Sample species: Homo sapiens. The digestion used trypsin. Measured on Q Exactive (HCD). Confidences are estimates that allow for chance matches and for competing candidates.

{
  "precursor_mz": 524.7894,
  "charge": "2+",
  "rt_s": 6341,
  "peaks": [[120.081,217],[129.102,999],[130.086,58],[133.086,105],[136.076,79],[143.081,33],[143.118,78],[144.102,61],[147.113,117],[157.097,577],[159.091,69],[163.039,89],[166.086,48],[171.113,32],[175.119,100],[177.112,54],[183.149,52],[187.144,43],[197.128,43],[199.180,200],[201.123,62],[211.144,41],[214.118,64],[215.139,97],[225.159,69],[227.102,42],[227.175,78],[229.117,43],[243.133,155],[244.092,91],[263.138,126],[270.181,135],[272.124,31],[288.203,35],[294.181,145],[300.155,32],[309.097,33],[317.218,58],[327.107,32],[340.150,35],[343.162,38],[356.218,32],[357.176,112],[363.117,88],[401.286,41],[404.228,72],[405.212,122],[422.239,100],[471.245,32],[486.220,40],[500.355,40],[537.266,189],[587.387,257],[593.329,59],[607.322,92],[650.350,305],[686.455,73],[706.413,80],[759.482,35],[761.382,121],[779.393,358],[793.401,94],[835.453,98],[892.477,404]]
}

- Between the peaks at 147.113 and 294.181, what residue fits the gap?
  The match is phenylalanine (F): gap 147.068, residue mass 147.068.

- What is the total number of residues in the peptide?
  8 residues in total.

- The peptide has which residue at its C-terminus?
  Lysine (K).

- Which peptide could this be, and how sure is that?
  {"[+43.0058]-ILELDQFK": 0.85}

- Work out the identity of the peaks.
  {"Imm-F": 120.081, "a1": 129.102, "y1-NH3": 130.086, "y1": 147.113, "b1": 157.097, "LD-CO internal": 201.123, "LE-CO internal": 215.139, "LD internal": 229.117, "LE internal": 243.133, "DQ internal": 244.092, "b2": 270.181, "y2": 294.181, "LEL internal": 356.218, "LDQ internal": 357.176, "y3-H2O": 404.228, "y3-NH3": 405.212, "y3": 422.239, "LELD internal": 471.245, "ELDQ internal": 486.220, "y4": 537.266, "y5": 650.350, "y6-H2O": 761.382, "y6": 779.393, "y7": 892.477}

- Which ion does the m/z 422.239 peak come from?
  m/z 422.239 is identified as y3, representing the last 3 residues (QFK), charge 1+.

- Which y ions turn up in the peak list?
  y1, y2, y3, y4, y5, y6 and y7.

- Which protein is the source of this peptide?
  X-ray repair cross-complementing protein 6 (XRCC6, P12956), residues 116 to 123.

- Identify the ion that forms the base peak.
  m/z 129.102: a1, the first residue (I), charge 1+, minus CO.